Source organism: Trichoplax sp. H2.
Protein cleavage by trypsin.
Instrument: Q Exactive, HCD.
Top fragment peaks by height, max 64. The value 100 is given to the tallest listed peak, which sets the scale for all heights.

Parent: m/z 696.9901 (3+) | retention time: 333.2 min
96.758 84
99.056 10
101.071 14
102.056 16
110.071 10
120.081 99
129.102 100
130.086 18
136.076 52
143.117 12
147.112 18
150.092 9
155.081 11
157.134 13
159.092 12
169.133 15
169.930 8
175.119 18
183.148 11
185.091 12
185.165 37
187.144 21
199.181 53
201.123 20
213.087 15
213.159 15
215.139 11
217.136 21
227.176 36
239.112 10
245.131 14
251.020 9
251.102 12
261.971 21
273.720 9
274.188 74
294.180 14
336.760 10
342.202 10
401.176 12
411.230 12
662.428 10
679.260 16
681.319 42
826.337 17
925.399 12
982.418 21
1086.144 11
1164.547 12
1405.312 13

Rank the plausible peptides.
REDYDFVGPDTIYEDVR
Posterior probability: 0.99

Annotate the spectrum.
120.081 is imm F; 274.188 is y(2); 136.076 is imm Y; 681.319 is y(5); 982.418 is b(8); 175.119 is y(1); 826.337 is b(6); 679.260 is b(5); 102.056 is imm E; 925.399 is b(7); 401.176 is b(3); 1164.547 is y(10)

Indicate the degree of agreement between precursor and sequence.
From the calculated m/z, 696.9885, an error of +2.3 ppm follows.

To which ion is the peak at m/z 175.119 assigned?
The ion y(1) gives the peak at m/z 175.119; it corresponds to the last residue (R), charge 1+.

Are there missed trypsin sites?
1, after R1.

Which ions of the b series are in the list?
b3, b5, b6, b7 and b8.